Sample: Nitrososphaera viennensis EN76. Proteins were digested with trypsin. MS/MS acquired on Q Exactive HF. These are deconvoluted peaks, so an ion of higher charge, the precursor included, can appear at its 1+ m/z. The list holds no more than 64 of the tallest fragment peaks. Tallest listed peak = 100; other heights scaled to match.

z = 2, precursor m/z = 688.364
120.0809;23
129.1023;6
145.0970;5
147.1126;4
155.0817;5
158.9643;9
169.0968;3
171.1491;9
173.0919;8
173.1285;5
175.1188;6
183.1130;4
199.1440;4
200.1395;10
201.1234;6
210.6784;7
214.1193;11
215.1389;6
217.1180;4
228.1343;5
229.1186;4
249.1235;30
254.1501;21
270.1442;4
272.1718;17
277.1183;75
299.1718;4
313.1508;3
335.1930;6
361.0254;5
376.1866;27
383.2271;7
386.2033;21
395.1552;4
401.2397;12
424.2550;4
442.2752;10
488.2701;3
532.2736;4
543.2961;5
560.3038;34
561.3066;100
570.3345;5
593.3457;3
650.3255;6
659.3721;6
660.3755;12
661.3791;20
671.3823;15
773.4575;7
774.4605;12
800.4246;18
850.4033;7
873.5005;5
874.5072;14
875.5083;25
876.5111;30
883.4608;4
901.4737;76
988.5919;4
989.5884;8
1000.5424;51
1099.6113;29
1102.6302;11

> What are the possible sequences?
FEVVTETQGLPR
ID confidence: 0.99

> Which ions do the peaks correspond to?
901.47 (y8), 277.12 (b2), 1000.54 (y9), 249.12 (a2), 1099.61 (y10), 376.19 (b3), 120.08 (Imm-F), 800.42 (y7), 272.17 (y2), 671.38 (y6), 442.28 (y4), 171.15 (int. VV-CO), 201.12 (int. VT), 175.12 (y1), 173.13 (int. VT-CO), 570.33 (y5), 199.14 (int. VV), 299.17 (int. QGL), 183.11 (int. VT-H2O), 883.46 (y8-H2O), 229.12 (int. EV)